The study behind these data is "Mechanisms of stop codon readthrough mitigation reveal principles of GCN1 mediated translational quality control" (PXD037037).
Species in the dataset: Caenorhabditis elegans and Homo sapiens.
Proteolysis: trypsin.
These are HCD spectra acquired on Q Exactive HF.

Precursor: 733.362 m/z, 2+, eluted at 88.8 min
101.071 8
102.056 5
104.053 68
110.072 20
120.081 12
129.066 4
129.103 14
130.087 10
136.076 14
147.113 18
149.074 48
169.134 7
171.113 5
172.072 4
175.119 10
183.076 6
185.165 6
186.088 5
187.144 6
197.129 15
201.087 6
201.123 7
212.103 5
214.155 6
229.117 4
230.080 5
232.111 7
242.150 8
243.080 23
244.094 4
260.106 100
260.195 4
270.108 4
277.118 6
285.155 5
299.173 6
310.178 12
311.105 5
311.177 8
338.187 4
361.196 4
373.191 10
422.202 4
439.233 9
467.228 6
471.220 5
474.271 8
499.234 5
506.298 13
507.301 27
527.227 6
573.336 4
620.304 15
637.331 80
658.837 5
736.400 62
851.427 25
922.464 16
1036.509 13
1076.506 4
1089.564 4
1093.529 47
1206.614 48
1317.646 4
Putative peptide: MQLGNADVPTTRY
Chance of being right: 99%
PTMs: none
Formula: C62H100N18O21S
Theoretical neutral mass: 1464.7031 Da
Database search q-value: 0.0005
Protein match: Complex I-B14.7 (nduf-11, Q17512)
Residues: 315-327
Taxon: Caenorhabditis elegans
Measured neutral mass: 1464.709 Da
Order not fixed by the main ion series: M1-Q2, P9-T10, R12-Y13
Peak identities:
101.071 8 imm Q
102.056 5 unassigned
104.053 68 imm M
110.072 20 unassigned
120.081 12 unassigned
129.066 4 unassigned
129.103 14 unassigned
130.087 10 unassigned
136.076 14 imm Y
147.113 18 unassigned
149.074 48 unassigned
169.134 7 int. VP-CO
171.113 5 int. LG
172.072 4 int. GN
175.119 10 unassigned
183.076 6 unassigned
185.165 6 unassigned
186.088 5 int. NA
187.144 6 unassigned
197.129 15 int. VP
201.087 6 unassigned
201.123 7 unassigned
212.103 5 unassigned
214.155 6 int. QL-CO
229.117 4 unassigned
230.080 5 unassigned
232.111 7 a2
242.150 8 int. QL
243.080 23 b2-NH3
244.094 4 unassigned
260.106 100 b2
260.195 4 unassigned
270.108 4 unassigned
277.118 6 unassigned
285.155 5 int. LGN
299.173 6 int. QLG
310.178 12 unassigned
311.105 5 unassigned
311.177 8 unassigned
338.187 4 y2
361.196 4 unassigned
373.191 10 b3
422.202 4 y3-NH3
439.233 9 y3
467.228 6 unassigned
471.220 5 unassigned
474.271 8 unassigned
499.234 5 unassigned
506.298 13 unassigned
507.301 27 unassigned
527.227 6 b5-NH3
573.336 4 unassigned
620.304 15 y5-NH3
637.331 80 y5
658.837 5 y12-H2O++
736.400 62 y6
851.427 25 y7
922.464 16 y8
1036.509 13 y9
1076.506 4 y10-NH3
1089.564 4 unassigned
1093.529 47 y10
1206.614 48 y11
1317.646 4 y12-NH3